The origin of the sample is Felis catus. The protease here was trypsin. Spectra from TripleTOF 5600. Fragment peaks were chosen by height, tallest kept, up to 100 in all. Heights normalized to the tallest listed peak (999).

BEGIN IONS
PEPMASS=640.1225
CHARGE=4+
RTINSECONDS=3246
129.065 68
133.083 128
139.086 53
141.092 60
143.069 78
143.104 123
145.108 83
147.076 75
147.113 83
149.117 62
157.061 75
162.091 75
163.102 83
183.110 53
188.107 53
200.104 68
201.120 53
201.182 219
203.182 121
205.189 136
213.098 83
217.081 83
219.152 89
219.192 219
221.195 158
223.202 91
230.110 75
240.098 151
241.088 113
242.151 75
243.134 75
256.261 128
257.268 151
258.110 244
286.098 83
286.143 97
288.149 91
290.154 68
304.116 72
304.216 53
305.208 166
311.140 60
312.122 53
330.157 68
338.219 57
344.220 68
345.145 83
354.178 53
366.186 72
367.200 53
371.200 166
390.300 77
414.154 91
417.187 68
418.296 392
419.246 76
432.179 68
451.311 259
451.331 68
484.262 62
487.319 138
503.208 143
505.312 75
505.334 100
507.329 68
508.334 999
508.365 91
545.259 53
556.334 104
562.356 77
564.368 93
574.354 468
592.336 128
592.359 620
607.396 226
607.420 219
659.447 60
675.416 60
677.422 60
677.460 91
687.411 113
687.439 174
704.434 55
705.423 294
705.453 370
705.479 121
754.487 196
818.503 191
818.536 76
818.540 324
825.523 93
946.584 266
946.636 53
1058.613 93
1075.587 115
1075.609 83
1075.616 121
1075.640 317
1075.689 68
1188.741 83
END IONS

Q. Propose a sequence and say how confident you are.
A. [iTRAQ8plex]-LSSIIQELLSSEQAFVGK[iTRAQ8plex], near certain

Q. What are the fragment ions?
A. 508.33 [y2], 592.36 [b3], 574.35 [b3-18], 418.30 [b1], 705.45 [b4], 1075.64 [b7], 946.58 [b6], 451.31 [y1], 607.42 [y3], 754.49 [y4], 687.44 [b4-18], 487.32 [b2-18], 505.33 [b2], 564.37 [a3], 1058.61 [b7-17], 825.52 [y5], 677.46 [a4], 345.15 [internal-SEQ], 1188.74 [b8], 390.30 [a1], 818.54 [b5], 304.12 [internal-SSE], 432.18 [internal-SSEQ], 304.22 [y3^2]

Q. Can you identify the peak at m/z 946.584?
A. The ion observed at m/z 946.584 is b6. It represents the first 6 residues (LSSIIQ), charge 1+.

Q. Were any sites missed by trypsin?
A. No missed cleavages.

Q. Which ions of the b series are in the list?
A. b1, b2, b3, b4, b5, b6, b7 and b8.